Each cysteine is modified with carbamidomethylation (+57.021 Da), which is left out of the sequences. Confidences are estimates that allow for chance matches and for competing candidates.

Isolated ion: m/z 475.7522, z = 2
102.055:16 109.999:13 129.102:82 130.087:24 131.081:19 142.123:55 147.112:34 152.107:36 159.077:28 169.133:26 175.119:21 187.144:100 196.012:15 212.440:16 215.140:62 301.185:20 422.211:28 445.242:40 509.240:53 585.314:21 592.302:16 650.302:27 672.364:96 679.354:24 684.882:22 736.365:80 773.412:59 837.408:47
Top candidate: LTGGLSGM(ox)AK
Assignment confidence: near certain, 99%
Modified residues: oxidation on M8; Calculated monoisotopic mass: 949.4903 Da; Precursor error: -0.4 ppm; Share of listed intensity explained: 65%; From protein: Dihydrolipoyl dehydrogenase (lpdA, Q1LP41); Protein positions: 209-218; Residues the ladder does not order: G4-L5, G7-A9
Labelled peaks: 187.144 = a2; 129.102 = y1-H2O; 736.365 = y8; 215.140 = b2; 773.412 = y9-CH4SO; 509.240 = y5; 837.408 = y9; 445.242 = y5-CH4SO; 147.112 = y1; 159.077 = internal TG; 422.211 = y4; 679.354 = y7; 130.087 = y1-NH3; 301.185 = y3-CH4SO; 131.081 = internal TG-CO

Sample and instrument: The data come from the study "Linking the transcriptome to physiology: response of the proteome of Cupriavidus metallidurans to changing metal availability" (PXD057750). Sampled organism(s): Cupriavidus metallidurans CH34. Sample conditions: medium: Tris-buffered mineral salt medium with sodium gluconate. For digestion, trypsin was used. MS2 spectra: HCD, acquired on Orbitrap Exploris 480.